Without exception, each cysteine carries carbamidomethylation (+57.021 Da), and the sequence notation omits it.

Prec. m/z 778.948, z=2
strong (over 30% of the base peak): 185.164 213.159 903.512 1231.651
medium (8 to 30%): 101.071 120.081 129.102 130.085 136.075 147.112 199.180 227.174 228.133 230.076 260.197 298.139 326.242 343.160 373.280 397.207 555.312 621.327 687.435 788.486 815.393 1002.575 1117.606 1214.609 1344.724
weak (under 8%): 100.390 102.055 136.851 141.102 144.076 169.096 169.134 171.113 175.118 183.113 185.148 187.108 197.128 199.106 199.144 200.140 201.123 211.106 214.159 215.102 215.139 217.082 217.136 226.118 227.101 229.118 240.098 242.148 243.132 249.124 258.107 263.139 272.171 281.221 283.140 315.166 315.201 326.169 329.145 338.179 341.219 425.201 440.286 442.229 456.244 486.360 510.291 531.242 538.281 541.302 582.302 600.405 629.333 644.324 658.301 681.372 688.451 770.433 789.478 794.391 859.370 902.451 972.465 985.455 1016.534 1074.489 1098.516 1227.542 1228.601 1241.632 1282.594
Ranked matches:
1) VLLNDVDTSNLILK - 99%
Chemical formula: C69H121N17O23
Calculated monoisotopic mass: 1555.8821 Da
Share of listed intensity explained: 65%
Cleavages seen: 12 of 13
Protein: Inositol polyphosphate-related phosphatase domain-containing protein (Mp_3g07380, A0AAF6AYC0)
Location: 1283-1296
Neutral mass: 1555.881 Da
Order not shown by the fragments: V1-L2
Marked peaks:
| m/z | ion |
|---|---|
| 129.102 | y1-H2O |
| 130.085 | y1-NH3 |
| 147.112 | y1 |
| 185.164 | a2 |
| 187.108 | DV-CO internal |
| 199.180 | LL-CO internal |
| 200.140 | LN-CO internal |
| 213.159 | b2 |
| 215.102 | DV internal |
| 217.082 | DT internal |
| 227.174 | LL internal |
| 228.133 | LN internal |
| 230.076 | ND internal |
| 260.197 | y2 |
| 315.166 | SNL internal |
| 326.242 | b3 |
| 329.145 | NDV internal |
| 341.219 | LLN internal |
| 343.160 | LND internal |
| 373.280 | y3 |
| 440.286 | b4 |
| 442.229 | LNDV internal |
| 456.244 | LLND internal |
| 486.360 | y4 |
| 538.281 | b5-NH3 |
| 555.312 | b5 |
| 600.405 | y5 |
| 687.435 | y6 |
| 770.433 | precursor-NH3(2+) |
| 788.486 | y7 |
| 903.512 | y8 |
| 1002.575 | y9 |
| 1117.606 | y10 |
| 1231.651 | y11 |
| 1344.724 | y12 |

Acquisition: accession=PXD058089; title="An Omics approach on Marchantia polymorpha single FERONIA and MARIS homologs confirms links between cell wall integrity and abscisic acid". organism=Marchantia polymorpha. Recorded for this sample: run type: fraction series; material: thallus with rhizoids; pooled conditions: Tak-1, Tak-2, Mpfer-1, Mpmri-1; extract: strong cation exchange fractionation; fraction: SCX fraction 6. The enzyme used for digestion was trypsin. These are HCD spectra acquired on Q Exactive Plus.